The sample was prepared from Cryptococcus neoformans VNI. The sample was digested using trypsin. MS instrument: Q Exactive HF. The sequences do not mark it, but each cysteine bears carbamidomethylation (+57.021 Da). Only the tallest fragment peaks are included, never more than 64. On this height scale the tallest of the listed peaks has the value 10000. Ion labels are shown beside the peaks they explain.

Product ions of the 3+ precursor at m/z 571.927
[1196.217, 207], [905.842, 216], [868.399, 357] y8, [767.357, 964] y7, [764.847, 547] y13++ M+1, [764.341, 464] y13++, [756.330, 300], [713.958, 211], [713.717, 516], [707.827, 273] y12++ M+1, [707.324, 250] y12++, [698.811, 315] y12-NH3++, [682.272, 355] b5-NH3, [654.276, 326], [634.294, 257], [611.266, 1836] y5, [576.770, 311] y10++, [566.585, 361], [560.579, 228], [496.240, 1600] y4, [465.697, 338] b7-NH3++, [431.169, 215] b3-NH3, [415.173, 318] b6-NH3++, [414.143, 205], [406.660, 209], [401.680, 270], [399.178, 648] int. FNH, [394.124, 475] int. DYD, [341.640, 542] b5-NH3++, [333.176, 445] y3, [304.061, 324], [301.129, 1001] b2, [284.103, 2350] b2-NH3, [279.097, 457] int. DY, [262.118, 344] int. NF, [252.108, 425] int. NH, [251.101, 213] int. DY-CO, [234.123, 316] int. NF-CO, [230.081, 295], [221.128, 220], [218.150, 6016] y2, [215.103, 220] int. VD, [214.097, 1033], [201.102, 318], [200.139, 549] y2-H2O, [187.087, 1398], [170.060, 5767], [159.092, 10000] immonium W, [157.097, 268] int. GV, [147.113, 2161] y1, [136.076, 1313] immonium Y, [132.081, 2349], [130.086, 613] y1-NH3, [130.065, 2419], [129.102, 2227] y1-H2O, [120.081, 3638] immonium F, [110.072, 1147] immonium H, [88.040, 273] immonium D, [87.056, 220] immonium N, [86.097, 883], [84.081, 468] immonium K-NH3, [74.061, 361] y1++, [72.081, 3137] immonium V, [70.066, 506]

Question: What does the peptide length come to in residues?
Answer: The peptide has 14 residues.

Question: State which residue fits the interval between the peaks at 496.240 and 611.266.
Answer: The gap comes to 115.026. The residue that fits is aspartate (D), residue mass 115.027.

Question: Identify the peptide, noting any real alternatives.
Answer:
1) WNFNHFTGVDYDAK 0.99